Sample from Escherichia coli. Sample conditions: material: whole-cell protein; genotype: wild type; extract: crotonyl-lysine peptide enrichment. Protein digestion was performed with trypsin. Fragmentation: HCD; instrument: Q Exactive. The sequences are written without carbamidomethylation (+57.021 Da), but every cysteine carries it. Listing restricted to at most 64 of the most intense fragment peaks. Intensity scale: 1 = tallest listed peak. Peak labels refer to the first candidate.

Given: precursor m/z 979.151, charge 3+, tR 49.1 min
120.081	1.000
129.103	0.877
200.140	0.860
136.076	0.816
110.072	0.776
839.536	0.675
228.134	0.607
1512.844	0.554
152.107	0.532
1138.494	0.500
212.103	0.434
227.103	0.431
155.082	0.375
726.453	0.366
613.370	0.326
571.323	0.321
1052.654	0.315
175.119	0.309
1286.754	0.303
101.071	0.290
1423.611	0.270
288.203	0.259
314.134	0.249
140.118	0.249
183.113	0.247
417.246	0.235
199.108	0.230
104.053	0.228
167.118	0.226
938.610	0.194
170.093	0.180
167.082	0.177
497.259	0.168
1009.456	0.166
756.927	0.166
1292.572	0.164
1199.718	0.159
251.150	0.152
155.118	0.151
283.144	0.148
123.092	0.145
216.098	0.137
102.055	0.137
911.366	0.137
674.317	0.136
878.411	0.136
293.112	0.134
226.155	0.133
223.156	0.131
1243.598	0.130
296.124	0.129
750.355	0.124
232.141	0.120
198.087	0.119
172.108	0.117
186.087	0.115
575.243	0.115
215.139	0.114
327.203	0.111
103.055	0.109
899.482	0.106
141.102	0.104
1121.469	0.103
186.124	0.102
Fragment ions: immonium Q = 101.07, immonium E = 102.06, immonium M = 104.05, immonium H = 110.07, immonium F = 120.08, int. PG = 155.08, y1 = 175.12, int. EP-CO = 199.11, a2 = 200.14, int. EP = 227.10, b2 = 228.13, y2 = 288.20, int. PES-H2O = 296.12, int. PES = 314.13, b3 = 327.20, y3 = 417.25, int. PESFN = 575.24, y4 = 613.37, int. PESFNV = 674.32, y5 = 726.45, b7 = 750.36, y12++ = 756.93, y6 = 839.54, b8 = 878.41, y15++ = 899.48, y7 = 938.61, b9 = 1009.46, y8 = 1052.65, b10-NH3 = 1121.47, b10 = 1138.49, y9 = 1199.72, y10 = 1286.75, b12 = 1292.57, b13 = 1423.61, y12 = 1512.84
Possible identities:
* NIVDGNHQMEPGMPESFNVLLK(cr)EIR 99%
PTMs: crotonylation on K22
Calculated mass: 2934.4368 Da
Source protein: DNA-directed RNA polymerase subunit beta (rpoB, P0A8V4)
Taxon: Escherichia coli
Precursor neutral mass: 2934.431 Da